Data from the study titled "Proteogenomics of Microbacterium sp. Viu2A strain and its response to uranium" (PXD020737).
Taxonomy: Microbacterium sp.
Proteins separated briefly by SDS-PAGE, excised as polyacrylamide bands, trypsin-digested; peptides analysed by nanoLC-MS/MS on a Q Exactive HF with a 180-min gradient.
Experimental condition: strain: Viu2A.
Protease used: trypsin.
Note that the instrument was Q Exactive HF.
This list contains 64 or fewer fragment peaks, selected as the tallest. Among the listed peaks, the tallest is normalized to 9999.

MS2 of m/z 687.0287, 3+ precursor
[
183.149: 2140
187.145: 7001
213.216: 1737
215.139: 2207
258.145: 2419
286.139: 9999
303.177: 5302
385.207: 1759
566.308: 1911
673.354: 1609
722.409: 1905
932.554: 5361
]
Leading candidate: DGLVIVSEDRTLELTDAGR
Match probability: 60%
Precursor neutral mass: 2058.064 Da
Fragment assignments:
internal-TL-28 187.15
internal-TL 215.14
a3 258.15
b3 286.14
y3 303.18
b4 385.21
y10^2 566.31